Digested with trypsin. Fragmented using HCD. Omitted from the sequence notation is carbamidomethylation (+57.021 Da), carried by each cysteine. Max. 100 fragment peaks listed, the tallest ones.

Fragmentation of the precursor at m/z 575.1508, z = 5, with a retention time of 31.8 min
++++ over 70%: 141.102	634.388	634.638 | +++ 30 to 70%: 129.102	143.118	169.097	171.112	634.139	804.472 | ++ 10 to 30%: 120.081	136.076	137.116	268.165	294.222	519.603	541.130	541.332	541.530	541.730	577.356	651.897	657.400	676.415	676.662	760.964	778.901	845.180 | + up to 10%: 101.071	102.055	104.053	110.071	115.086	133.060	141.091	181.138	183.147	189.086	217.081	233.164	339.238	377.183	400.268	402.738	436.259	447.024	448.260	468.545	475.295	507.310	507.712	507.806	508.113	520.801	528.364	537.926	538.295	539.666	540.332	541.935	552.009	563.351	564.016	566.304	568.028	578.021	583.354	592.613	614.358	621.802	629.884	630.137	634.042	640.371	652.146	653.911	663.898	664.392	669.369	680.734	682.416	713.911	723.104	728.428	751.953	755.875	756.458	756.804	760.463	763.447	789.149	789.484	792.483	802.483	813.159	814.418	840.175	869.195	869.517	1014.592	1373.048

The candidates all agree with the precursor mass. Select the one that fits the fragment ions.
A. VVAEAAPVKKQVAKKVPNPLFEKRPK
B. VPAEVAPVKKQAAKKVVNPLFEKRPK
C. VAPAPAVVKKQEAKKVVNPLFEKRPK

Choose C, VAPAPAVVKKQEAKKVVNPLFEKRPK. Series b and y, matched ions: 7 for A, 12 for B and 16 for C.

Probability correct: 99%
Ions assigned:
ion	m/z
immonium Q	101.071
immonium E	102.055
immonium F	120.081
y1-H2O	129.102
a2	143.118
b2	171.112
b3	268.165
y3	400.268
y6(2+)	402.738
b5	436.259
y8(2+)	507.806
y4	528.364
y24(5+)	541.130
y24(5+) M+1	541.332
y24(5+) M+2	541.530
y24(5+) M+3	541.730
y14(3+)	552.009
y10(2+)	614.358
y5-NH3	640.371
y5	657.400
y11(2+)	663.898
y18(3+)	723.104
y20(3+)	789.149
y20(3+) M+1	789.484
y6	804.472
y22(3+)	845.180
y8	1014.592